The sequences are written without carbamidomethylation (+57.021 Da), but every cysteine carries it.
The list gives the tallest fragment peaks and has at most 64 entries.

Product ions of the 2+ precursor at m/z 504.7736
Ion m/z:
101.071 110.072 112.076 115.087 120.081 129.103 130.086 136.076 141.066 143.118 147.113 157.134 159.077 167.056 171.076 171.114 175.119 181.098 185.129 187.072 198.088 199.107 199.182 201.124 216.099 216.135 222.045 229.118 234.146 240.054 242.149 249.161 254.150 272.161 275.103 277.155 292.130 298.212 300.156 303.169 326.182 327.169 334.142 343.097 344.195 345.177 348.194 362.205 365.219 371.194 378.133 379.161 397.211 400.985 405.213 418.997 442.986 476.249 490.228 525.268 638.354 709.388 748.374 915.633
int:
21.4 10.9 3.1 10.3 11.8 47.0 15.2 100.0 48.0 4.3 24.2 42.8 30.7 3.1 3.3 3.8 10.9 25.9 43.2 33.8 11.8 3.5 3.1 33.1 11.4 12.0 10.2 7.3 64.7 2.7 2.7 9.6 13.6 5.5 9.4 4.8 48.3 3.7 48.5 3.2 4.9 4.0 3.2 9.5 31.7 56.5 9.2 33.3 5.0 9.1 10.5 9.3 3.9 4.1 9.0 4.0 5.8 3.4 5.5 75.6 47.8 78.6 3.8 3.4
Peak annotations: 136.076 [immonium Y] | 709.388 [y(6)] | 525.268 [y(4)] | 234.146 [y(2)] | 345.177 [y(3)-NH3] | 300.156 [b(3)] | 292.130 [internal YQ] | 638.354 [y(5)] | 129.103 [y(1)-H2O] | 185.129 [internal IA] | 157.134 [internal IA-CO] | 187.072 [b(2)] | 362.205 [y(3)] | 201.124 [internal DI-CO] | 344.195 [y(3)-H2O] | 159.077 [a(2)] | 147.113 [y(1)] | 101.071 [immonium Q] | 130.086 [y(1)-NH3] | 216.135 [y(2)-H2O] | 198.088 [internal QS-H2O] | 216.099 [internal QS] | 249.161 [internal LY-CO] | 379.161 [internal YQS] | 348.194 [internal ALY] | 371.194 [b(4)] | 405.213 [internal LYQ] | 229.118 [internal DI] | 272.161 [a(3)] | 277.155 [internal LY] | 298.212 [internal IAL] | 476.249 [internal ALYQ]
Assignment: ADIALYQSK
Estimated confidence: confident, 99%
Elemental formula: C45H73N11O15
Calculated monoisotopic mass: 1007.5288 Da
Precursor mass error: +3.8 ppm
Intensity explained: 80%
Cleavages seen: 7 of 8
From protein: diguanylate cyclase (FUT82_06215, A0A0B7GW89)
Protein positions: 343-351
Observed mass: 1007.533 Da
Order not fixed by the main ion series: A1-D2

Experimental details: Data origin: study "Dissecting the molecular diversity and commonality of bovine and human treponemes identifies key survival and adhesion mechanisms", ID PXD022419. Sample details: material: cell pellet. Digestion of the proteins employed trypsin. What were the spectra measured on? Q Exactive.